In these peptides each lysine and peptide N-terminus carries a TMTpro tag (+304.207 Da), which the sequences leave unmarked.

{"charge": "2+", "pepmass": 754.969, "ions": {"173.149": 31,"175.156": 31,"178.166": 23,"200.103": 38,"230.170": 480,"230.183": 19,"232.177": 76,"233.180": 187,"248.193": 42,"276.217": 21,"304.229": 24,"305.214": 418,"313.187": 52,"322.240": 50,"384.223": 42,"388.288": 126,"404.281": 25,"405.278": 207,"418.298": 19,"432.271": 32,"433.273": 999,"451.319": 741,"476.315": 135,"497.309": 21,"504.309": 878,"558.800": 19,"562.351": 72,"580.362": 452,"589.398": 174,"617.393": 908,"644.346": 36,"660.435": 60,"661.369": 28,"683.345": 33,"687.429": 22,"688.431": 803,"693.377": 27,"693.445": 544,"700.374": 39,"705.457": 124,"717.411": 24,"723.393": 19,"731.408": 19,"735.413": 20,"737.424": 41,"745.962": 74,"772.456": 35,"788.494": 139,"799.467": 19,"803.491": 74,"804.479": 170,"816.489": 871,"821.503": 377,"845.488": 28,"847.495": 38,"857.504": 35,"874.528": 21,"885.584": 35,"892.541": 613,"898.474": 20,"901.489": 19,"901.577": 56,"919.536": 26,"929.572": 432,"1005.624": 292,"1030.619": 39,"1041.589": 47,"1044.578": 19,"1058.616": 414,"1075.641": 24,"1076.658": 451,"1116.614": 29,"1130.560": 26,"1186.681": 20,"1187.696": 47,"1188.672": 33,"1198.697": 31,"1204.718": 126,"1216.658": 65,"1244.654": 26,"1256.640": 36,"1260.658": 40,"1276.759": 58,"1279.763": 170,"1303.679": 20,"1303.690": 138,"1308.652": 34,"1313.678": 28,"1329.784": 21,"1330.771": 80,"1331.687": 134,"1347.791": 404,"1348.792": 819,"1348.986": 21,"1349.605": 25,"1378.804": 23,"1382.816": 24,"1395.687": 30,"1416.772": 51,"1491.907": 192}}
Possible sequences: {"QALAQLEK": 0.99}
Intensity explained: 69%; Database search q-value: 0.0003; Protein: Voltage-dependent L-type calcium channel subunit beta-1 (Cacnb1, Q8R3Z5); Residues: 88-95; Protein's organism: Mus musculus; Neutral mass: 1507.923 Da
What each peak is: 433.27 = b1; 617.39 = b3; 504.31 = b2; 816.49 = b5; 688.43 = b4; 451.32 = y1; 892.54 = y5; 693.45 = y3; 580.36 = y2; 1076.66 = y7; 929.57 = b6; 305.21 = whole tag; 1058.62 = b7; 821.50 = y4; 1005.62 = y6; 405.28 = a1; 589.40 = a3; 804.48 = y4-NH3; 788.49 = a5; 476.32 = a2; 803.49 = y4-H2O; 745.96 = parent-H2O(2+); 562.35 = y2-H2O; 660.44 = a4; 901.58 = a6; 313.19 = int LAQ; 1041.59 = b7-NH3; 384.22 = int ALAQ; 1030.62 = a7; 200.10 = int AQ; 874.53 = y5-H2O; 799.47 = b5-NH3

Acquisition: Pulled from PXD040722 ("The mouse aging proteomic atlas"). The sample was sourced from Mus musculus. Sample conditions: strain: C57BL/6J; genotype: wild type; mixed in run: ages 6, 15, 24 and 30 months. The peptides result from digestion with trypsin. Data were collected on Orbitrap Fusion Lumos.